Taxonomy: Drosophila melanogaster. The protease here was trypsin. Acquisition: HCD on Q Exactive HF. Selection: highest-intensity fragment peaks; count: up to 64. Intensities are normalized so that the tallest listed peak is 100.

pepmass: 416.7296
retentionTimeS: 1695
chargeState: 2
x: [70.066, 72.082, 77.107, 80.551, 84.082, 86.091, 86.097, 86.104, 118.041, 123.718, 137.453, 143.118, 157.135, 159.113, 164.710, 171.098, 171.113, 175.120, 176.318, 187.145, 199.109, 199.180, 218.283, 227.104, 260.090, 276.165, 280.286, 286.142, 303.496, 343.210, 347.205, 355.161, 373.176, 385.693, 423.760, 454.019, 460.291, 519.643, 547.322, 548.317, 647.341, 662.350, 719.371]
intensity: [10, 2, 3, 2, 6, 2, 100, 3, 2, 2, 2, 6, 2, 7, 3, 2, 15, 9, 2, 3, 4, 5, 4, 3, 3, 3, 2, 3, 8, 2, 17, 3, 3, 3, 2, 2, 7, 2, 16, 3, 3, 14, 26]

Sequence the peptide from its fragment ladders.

Neutral mass 831.445 Da (precursor m/z 416.7296, 2+).

From the C-terminus, the y series, with water plus one proton (19.018) as its origin:
y1 175.120: +156.102 = R
y2 276.165: +101.045 = T
y3 347.205: +71.040 = A
y4 460.291: +113.086 = L/I
y5 547.322: +87.031 = S
y6 662.350: +115.028 = D
y7 719.371: +57.021 = G
Remaining mass between the last y ion and MH+: 113.08 = L/I

b series from the N-terminal end, starting value H+ (1.007):
b2 171.113: +170.106 = a gap consistent with A + V, or G + L/I
b3 286.142: +115.029 = D
b4 373.176: +87.034 = S

The match is the peptide LGDSIATR. Its calculated mass is 831.445 Da. These steps cannot tell L from I.

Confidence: 99%
Ion assignments: {"y1": 175.12, "y2": 276.17, "y3": 347.21, "y4": 460.29, "y5": 547.32, "y6": 662.35, "y7": 719.37, "b2": 171.11, "b3": 286.14, "b4": 373.18, "b4-H2O": 355.16, "a2": 143.12, "int GDS": 260.09, "immonium L/I": 86.10}